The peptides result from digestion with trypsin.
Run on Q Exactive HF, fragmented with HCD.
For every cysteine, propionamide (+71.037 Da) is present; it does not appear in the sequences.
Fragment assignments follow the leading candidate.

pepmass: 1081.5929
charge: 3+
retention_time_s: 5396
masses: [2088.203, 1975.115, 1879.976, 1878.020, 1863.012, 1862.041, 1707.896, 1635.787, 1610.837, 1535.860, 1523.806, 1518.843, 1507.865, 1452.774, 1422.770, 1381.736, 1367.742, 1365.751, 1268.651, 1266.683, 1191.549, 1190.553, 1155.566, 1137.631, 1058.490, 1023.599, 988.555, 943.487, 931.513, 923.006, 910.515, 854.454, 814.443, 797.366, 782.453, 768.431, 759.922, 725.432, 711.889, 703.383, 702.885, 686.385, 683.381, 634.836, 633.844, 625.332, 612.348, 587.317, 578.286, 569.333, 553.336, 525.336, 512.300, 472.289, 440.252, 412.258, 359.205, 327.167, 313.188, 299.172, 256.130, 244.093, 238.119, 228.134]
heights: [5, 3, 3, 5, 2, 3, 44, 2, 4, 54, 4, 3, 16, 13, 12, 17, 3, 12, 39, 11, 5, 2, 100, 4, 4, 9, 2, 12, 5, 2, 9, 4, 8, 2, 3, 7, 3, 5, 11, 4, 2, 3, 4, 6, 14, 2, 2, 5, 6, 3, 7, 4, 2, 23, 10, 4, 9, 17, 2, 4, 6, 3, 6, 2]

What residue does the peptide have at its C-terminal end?
Arginine, written R.

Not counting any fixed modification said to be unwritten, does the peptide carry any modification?
No.

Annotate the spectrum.
y3 at 359.205 | y4 at 472.289 | y5 at 587.317 | y6 at 686.385 | y8 at 814.443 | y9 at 943.487 | y11 at 1155.566 | y11^2 at 578.286 | y12 at 1268.651 | y12^2 at 634.836 | y13 at 1381.736 | y14 at 1452.774 | y15 at 1523.806 | y16 at 1610.837 | y17 at 1707.896 | y17^2 at 854.454 | y19 at 1878.020 | b6 at 612.348 | b7 at 725.432 | b8 at 782.453 | b9 at 910.515 | b10 at 1023.599 | b10^2 at 512.300 | b11 at 1137.631 | b12 at 1266.683 | b12^2 at 633.844 | b13 at 1365.751 | b13^2 at 683.381 | b14 at 1422.770 | b14^2 at 711.889 | b15 at 1535.860 | b15^2 at 768.431 | b19^2 at 931.513 | b20 at 1975.115 | b21 at 2088.203 | y4-NH3^2 at 228.134 | b12-NH3^2 at 625.332 | b14-H2O^2 at 702.885 | b14-NH3^2 at 703.383 | b15-NH3 at 1518.843 | b15-NH3^2 at 759.922 | b19-NH3^2 at 923.006 | a15 at 1507.865 | internal PSA-H2O at 238.119 | internal NE at 244.093 | internal PSA at 256.130 | internal LGQ at 299.172 | internal PSAA at 327.167 | internal LGQL at 412.258 | internal PSAAI at 440.252 | internal PSAAIL at 553.336 | internal PLSASL at 569.333

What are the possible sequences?
RPLSASLGQLNEVGLPSAAILPDEGAVDLPSR
Estimated probability: 99%

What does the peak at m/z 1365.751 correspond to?
What appears at m/z 1365.751 is b13, namely the first 13 residues (RPLSASLGQLNEV), charge 1+.

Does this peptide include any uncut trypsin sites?
Zero.